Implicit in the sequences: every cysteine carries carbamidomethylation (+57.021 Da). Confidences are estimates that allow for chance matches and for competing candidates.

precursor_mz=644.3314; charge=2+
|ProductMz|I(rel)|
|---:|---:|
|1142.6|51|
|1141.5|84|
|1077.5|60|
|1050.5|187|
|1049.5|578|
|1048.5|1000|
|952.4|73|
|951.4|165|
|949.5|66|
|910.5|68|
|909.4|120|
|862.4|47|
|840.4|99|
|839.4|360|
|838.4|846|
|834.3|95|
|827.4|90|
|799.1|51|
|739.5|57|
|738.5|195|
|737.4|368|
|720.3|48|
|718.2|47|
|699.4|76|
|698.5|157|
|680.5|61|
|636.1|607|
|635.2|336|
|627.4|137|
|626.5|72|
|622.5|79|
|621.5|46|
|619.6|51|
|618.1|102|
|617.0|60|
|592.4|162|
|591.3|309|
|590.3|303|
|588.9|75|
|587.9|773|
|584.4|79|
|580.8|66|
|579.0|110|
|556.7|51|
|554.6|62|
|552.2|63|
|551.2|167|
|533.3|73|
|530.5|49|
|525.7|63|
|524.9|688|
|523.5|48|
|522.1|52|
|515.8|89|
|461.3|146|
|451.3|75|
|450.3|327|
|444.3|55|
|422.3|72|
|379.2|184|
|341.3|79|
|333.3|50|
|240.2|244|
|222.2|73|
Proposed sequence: (-17.03)-QKPITFEQGEK - 0.99
Elemental formula: C58H90N14O19; Precursor mass error: -1.9 ppm; Explained intensity: 62%; Bond coverage: 8 of 10; Measured neutral mass: 1286.648 Da
What each peak is: 222.2 (b2-18), 240.2 (b2), 333.3 (y3), 422.3 (a4), 444.3 (y4-17), 450.3 (b4), 451.3 (b4+i), 461.3 (y4), 515.8 (y9-18^2), 524.9 (y9^2), 533.3 (b5-18), 551.2 (b5), 552.2 (b5+i), 590.3 (y5), 635.2 (parent-18^2), 680.5 (b6-18), 698.5 (b6), 699.4 (b6+i), 720.3 (y6-17), 737.4 (y6), 738.5 (y6+i), 827.4 (b7), 838.4 (y7), 839.4 (y7+i), 951.4 (y8), 952.4 (y8+i), 1048.5 (y9), 1049.5 (y9+i), 1141.5 (b10), 1142.6 (b10+i)

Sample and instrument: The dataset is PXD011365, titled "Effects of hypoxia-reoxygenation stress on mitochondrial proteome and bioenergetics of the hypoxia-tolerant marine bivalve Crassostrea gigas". The sample was taken from Magallana gigas. Sample conditions: material: gill mitochondria; extract: phosphoprotein-enriched mitochondrial proteins. Digested with trypsin. Fragment ions were generated by CID. Low-resolution MS/MS; allow 0.5 m/z on fragment masses.